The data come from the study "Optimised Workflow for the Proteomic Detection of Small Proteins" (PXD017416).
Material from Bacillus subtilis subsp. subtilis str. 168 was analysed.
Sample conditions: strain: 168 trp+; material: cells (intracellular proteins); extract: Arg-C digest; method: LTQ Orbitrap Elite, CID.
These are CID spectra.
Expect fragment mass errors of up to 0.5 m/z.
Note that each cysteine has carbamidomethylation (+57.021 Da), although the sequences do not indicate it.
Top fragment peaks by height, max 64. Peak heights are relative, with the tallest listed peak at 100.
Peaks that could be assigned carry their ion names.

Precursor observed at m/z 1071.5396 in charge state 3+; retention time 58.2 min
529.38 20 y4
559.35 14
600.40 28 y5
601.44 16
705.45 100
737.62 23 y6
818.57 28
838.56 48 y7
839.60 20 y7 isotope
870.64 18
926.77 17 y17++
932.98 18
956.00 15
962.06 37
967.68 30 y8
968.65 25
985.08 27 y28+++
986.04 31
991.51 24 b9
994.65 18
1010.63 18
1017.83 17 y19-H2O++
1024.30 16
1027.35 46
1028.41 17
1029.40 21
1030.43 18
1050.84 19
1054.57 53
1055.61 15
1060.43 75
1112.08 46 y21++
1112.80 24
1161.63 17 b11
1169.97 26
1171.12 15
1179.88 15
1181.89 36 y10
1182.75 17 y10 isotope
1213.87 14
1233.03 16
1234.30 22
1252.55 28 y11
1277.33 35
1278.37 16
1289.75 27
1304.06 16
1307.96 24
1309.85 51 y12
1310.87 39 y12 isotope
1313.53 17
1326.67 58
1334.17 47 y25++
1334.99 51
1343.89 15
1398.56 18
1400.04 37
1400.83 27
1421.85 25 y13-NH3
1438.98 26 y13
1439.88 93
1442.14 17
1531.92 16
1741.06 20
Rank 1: EMASKNSQDGISLIQTAEGALTETHAILQR
Confidence in the match: 90%
Next best: n/a
Modifications: none; Calculated mass: 3211.6143 Da; Intensity explained: 32%; Cleavages seen: 14 of 29; Protein's organism: Bacillus subtilis; Peptide ends: one end was not made by the enzyme